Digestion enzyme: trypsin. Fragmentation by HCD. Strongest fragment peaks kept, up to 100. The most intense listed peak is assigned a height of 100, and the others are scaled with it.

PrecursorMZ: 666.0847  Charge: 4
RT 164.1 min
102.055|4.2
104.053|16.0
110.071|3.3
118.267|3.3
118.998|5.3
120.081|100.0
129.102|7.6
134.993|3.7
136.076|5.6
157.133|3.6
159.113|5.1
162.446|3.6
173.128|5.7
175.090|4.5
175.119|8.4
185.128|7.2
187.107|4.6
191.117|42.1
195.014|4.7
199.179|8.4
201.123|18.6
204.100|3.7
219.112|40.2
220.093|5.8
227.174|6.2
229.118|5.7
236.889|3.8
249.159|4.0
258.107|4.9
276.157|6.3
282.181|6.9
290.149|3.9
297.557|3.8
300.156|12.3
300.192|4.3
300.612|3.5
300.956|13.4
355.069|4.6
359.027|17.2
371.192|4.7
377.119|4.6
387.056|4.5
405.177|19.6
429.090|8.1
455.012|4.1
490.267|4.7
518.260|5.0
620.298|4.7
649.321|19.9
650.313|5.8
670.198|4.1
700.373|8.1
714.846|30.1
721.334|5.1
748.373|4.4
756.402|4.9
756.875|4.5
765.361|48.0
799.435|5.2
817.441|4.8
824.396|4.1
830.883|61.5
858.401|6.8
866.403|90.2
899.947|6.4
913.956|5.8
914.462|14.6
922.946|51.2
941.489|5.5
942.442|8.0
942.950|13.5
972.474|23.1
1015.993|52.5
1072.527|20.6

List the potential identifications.
FAADIISVLAMTMSGEREC(cam)LKYR
Estimated confidence: very high, 99%

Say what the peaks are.
102.055 immonium E, 104.053 immonium M, 120.081 immonium F, 136.076 immonium Y, 157.133 int LA-CO, 159.113 int SV-CO, 173.128 int IS-CO, 175.119 y1, 185.128 int LA, 187.107 int SV, 191.117 a2, 199.179 int II-CO, 201.123 int IS, 219.112 b2, 227.174 int II, 229.118 int DI, 258.107 int AAD, 282.181 int ISV-H2O, 290.149 b3, 300.156 int ADI, 300.192 int ISV, 371.192 int AADI, 405.177 b4, 490.267 a5, 518.260 b5, 649.321 y10^2+, 700.373 b7-H2O, 714.846 y11^2+, 765.361 y12^2+, 799.435 b8-H2O, 817.441 b8, 830.883 y13^2+, 866.403 y14^2+, 922.946 y15^2+, 972.474 y16^2+, 1015.993 y17^2+, 1072.527 y18^2+

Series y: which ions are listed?
y1, y10, y11, y12, y13, y14, y15, y16, y17 and y18.

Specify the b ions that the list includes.
b2, b3, b4, b5 and b8.

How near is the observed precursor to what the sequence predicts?
The m/z calculates to 666.0854, so the error is -1.0 ppm.

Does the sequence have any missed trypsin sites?
2: after R17 and K21.